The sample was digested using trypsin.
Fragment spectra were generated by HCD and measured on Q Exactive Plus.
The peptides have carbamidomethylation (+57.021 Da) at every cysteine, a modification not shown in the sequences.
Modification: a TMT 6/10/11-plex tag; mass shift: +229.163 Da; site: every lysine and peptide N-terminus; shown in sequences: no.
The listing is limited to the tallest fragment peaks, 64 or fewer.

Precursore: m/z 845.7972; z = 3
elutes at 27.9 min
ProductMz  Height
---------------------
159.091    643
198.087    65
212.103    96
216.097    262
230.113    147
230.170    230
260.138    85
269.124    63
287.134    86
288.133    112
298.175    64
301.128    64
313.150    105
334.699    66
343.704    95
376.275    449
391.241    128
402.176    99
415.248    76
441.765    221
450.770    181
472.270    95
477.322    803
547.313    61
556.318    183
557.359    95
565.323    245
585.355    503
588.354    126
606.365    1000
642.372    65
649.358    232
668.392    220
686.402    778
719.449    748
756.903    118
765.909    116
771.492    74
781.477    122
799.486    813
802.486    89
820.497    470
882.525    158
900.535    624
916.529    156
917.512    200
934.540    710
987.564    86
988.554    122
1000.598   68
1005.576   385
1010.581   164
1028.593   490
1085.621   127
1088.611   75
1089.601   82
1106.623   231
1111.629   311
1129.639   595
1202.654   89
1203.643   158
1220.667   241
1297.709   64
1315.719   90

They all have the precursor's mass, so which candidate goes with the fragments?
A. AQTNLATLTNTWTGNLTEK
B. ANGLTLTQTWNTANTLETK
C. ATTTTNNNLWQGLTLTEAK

Answer: B

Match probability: 99%
Interpreted peaks: W immonium = 159.091, internal NT-H2O = 198.087, internal TQ-H2O = 212.103, internal NT = 216.097, internal TQ = 230.113, whole tag = 230.170, internal TW-CO = 260.138, internal NTA-H2O = 269.124, internal NTA = 287.134, internal TW = 288.133, internal WN = 301.128, y1 = 376.275, internal TWN = 402.176, b2 = 415.248, b3 = 472.270, y2 = 477.322, a4 = 557.359, b4 = 585.355, y3-H2O = 588.354, y3 = 606.365, b5-H2O = 668.392, b5 = 686.402, y4 = 719.449, a6 = 771.492, b6-H2O = 781.477, b6 = 799.486, y5-H2O = 802.486, y5 = 820.497, b7-H2O = 882.525, b7 = 900.535, y6-H2O = 916.529, y6-NH3 = 917.512, y6 = 934.540, y7-H2O = 987.564, y7-NH3 = 988.554, a8 = 1000.598, y7 = 1005.576, b8-H2O = 1010.581, b8 = 1028.593, y8-H2O = 1088.611, y8-NH3 = 1089.601, y8 = 1106.623, b9-H2O = 1111.629, b9 = 1129.639, y9-H2O = 1202.654, y9-NH3 = 1203.643, y9 = 1220.667, b10-H2O = 1297.709, b10 = 1315.719